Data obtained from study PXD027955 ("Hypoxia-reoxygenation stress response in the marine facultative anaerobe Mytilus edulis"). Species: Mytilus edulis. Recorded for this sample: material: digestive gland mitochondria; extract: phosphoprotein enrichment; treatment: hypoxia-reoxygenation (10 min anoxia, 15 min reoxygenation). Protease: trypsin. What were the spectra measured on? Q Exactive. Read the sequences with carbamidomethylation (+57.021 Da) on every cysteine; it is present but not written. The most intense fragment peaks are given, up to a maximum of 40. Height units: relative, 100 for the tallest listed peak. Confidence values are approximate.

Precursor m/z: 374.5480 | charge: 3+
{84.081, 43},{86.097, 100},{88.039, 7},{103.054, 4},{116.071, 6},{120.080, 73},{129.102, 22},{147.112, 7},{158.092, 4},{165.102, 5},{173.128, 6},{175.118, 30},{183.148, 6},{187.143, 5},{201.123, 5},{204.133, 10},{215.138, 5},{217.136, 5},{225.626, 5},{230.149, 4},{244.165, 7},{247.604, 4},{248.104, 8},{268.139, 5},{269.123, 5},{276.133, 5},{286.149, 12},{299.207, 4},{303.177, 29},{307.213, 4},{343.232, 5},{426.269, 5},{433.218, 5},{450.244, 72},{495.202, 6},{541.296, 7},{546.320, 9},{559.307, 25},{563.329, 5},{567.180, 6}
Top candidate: KTITDIFQR
Est. probability: 99%
Not ruled out: none
Elemental formula: C50H84N14O15
Matched intensity: 77%
Cleavages seen: 6 of 8
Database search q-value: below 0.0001
From protein: HLCS (MEDL_61781, A0A8S3V5V8)
Organism: Mytilus edulis
Annotated peaks: [(84.081, "imm(K-NH3)"), (86.097, "imm(L/I)"), (88.039, "imm(D)"), (120.080, "imm(F)"), (158.092, "y1-NH3+"), (175.118, "y1+"), (187.143, "internal TI-CO"), (215.138, "internal TI"), (225.626, "y3++"), (230.149, "b2+"), (276.133, "internal FQ"), (286.149, "y2-NH3+"), (303.177, "y2+"), (343.232, "b3+"), (426.269, "b4-H2O+"), (433.218, "y3-NH3+"), (450.244, "y3+"), (541.296, "b5-H2O+"), (559.307, "b5+"), (563.329, "y4+")]